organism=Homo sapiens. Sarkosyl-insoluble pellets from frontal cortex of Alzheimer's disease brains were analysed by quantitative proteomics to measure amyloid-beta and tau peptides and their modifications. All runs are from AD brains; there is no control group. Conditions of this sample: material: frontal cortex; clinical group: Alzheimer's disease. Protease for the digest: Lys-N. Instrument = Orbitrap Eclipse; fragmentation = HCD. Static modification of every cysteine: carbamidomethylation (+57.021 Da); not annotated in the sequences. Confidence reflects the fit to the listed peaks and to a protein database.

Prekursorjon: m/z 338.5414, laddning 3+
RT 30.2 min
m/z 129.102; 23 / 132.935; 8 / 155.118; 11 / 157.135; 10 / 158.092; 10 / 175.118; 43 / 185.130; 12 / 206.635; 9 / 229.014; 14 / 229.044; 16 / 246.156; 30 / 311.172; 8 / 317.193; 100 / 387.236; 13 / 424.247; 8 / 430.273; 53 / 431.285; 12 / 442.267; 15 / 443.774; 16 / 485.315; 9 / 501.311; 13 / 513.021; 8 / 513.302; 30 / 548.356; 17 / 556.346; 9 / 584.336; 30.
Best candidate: KAIEAALAAR 99%
Bond coverage: 6 of 9; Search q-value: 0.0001; Source protein: Delta-1-pyrroline-5-carboxylate dehydrogenase, mitochondrial (ALDH4A1, P30038); Protein's organism: Homo sapiens; Precursor neutral mass: 1012.602 Da; Residues whose order the peaks leave open: K1-E4
Peak labels: y3 (317.193), y4 (430.273), y1 (175.118), b5 (513.302), b6 (584.336), y2 (246.156), b4 (442.267), y5 (501.311), int AI (185.130), y1-NH3 (158.092), int AI-CO (157.135), a6 (556.346), b4-H2O (424.247)